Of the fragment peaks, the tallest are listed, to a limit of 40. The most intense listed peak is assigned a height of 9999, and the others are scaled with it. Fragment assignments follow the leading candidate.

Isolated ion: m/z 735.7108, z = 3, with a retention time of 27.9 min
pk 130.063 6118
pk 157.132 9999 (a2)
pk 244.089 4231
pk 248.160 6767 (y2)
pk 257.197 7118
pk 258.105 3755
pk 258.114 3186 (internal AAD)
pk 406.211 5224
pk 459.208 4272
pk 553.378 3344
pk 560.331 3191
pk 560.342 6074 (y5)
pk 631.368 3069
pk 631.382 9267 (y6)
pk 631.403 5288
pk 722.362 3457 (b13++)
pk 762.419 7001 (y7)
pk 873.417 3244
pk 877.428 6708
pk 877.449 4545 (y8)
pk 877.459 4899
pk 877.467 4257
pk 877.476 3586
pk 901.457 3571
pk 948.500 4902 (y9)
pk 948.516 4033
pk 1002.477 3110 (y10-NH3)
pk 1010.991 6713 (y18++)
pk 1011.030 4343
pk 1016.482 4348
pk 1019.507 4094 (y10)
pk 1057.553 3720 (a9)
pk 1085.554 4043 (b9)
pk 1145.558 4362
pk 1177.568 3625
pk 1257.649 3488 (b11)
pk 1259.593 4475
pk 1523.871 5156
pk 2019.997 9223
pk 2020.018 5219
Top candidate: ALNEDLRSWTAADMAAQITK 90%
Mods: none; Theoretical neutral mass: 2204.0896 Da; Error: +9.5 ppm; Explained intensity: 41%; Bond coverage: 9 of 19; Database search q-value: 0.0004; Measured neutral mass: 2204.111 Da; Residues whose order the peaks leave open: A1-L2, N3-W9, A16-I18, T19-K20

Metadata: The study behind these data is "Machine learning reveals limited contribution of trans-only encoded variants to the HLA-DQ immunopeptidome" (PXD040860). The specimen is from Homo sapiens. Experimental condition: run type: fraction series; strain: IHW09060; material: HLA-homozygous B lymphoblastoid cells; medium: RPMI with 15% fetal bovine serum and sodium pyruvate; extract: HLA-DQ-bound peptides (SPVL3 antibody affinity eluate); fraction: RP-HPLC fraction 23. The workflow contained no protease digestion step. Recorded on TripleTOF 5600.